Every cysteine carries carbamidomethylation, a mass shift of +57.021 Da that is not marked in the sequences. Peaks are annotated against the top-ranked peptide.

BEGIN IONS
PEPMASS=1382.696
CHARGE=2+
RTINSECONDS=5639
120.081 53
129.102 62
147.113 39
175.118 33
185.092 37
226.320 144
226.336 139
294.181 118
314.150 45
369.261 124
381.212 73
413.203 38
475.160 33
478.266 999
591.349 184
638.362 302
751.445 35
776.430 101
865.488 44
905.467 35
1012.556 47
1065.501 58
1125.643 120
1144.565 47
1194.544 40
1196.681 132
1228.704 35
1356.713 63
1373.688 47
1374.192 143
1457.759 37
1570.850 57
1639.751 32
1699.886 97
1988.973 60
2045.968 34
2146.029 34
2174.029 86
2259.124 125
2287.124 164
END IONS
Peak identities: 147.113 -> y1 +K, 294.181 -> y2 +F, 381.212 -> y3 +S, 478.266 -> y4 +P, 591.349 -> y5 +L, 776.430 -> y7 +GQ, 905.467 -> y8 +E, 1065.501 -> y9 +C, 1194.544 -> y10 +E, 1639.751 -> y14, 369.261 -> b3 +LVR, 638.362 -> b6 +PGD, 751.445 -> b7 +I, 865.488 -> b8 +N, 1012.556 -> b9 +F, 1125.643 -> b10 +L, 1196.681 -> b11 +A, 1356.713 -> b12 +C, 1457.759 -> b13 +T, 1570.850 -> b14 +L, 1699.886 -> b15 +E, 1988.973 -> b17 +CE, 2045.968 -> b18 +G, 2174.029 -> b19 +Q, 2287.124 -> b20 +L, 129.102 -> y1-H2O, 2146.029 -> a19, 2259.124 -> a20, 1373.688 -> parent-H2O++, 1374.192 -> parent-NH3++, 185.092 -> internal-PS, 475.160 -> internal-CEGQ, 120.081 -> immonium F
Assignment: LVRPGDINFLACTLECEGQLPSFK
Confidence in the match: 99%
Calculated mass: 2763.3724 Da
Share of listed intensity explained: 88%
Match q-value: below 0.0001
Observed mass: 2763.377 Da

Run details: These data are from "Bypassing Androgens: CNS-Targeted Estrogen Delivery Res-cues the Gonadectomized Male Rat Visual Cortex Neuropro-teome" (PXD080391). The sample was sourced from Rattus norvegicus. For digestion, trypsin was used. Measured on Orbitrap Exploris 480.